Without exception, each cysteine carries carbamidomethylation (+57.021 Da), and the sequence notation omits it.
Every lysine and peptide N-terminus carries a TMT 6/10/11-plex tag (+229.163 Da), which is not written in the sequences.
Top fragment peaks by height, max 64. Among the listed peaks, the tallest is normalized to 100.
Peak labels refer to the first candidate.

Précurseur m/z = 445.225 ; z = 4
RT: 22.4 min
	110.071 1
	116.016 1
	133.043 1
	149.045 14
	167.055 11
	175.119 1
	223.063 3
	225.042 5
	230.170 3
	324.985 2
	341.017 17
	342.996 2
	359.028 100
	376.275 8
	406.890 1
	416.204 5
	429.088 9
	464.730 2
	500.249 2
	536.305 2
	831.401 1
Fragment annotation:
376.275 → y(1)
536.305 → y(2)
831.401 → b(5)
416.204 → b(5)^2+
464.730 → b(6)^2+
500.249 → b(7)^2+
110.071 → imm H
133.043 → imm C(cam)
230.170 → cleaved tag
ID: FMAHDPANECK, probability 90%
Formula: C71[13C]8H122N18[15N]2O22S2
Calculated mass: 1776.8693 Da
Intensity explained: 13%
Bonds covered: 5 of 10
Order not fixed by the main ion series: F1-D5, N8-E9

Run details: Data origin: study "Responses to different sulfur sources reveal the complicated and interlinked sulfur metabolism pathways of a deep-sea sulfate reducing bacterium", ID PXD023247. The sample under study is from Oceanidesulfovibrio marinus. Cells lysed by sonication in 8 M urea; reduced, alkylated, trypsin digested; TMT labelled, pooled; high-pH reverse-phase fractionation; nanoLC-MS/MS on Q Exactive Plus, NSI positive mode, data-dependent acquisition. Sample conditions: run type: fraction series; strain: CS1; material: cells. The peptides come from proteins digested with trypsin. MS instrument: Q Exactive Plus | fragmentation: HCD.